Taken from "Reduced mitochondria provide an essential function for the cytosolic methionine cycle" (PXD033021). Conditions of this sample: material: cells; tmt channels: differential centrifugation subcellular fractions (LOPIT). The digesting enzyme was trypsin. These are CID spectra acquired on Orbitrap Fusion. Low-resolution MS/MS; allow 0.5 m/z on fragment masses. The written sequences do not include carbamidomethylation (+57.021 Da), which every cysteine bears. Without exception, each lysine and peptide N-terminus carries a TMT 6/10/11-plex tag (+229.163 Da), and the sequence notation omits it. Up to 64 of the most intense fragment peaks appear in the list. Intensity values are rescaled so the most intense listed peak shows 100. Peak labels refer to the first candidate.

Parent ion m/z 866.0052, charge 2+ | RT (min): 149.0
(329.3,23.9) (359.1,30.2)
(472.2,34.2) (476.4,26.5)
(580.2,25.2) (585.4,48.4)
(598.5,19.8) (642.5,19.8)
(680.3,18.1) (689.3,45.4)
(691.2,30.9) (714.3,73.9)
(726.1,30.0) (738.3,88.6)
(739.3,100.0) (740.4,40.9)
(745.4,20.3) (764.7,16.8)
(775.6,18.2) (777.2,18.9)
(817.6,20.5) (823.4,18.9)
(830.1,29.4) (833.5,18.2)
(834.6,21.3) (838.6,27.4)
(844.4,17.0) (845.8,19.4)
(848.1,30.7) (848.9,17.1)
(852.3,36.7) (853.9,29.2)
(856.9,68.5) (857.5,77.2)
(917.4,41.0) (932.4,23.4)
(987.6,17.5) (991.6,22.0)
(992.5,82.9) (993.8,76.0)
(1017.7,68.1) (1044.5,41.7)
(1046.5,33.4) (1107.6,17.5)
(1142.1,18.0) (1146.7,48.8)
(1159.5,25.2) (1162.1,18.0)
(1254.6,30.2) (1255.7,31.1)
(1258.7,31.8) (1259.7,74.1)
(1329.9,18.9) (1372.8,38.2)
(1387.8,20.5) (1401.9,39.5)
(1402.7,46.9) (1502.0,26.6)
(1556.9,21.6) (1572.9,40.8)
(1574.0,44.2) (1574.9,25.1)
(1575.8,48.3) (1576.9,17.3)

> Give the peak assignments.
y11 (1259.7), b4 (714.3), parent-H2O 2+ (856.9), y9 (1017.7), y10 (1146.7), b3 (585.4), y12 (1372.8), b2 (472.2), b7 (1046.5), b9 (1258.7), b1 (359.1), b8 (1159.5), b12 (1556.9), a5 (833.5)

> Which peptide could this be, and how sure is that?
ELLEFANIVALNR (99%)

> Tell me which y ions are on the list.
y9, y10, y11 and y12.

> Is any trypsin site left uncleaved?
No, none.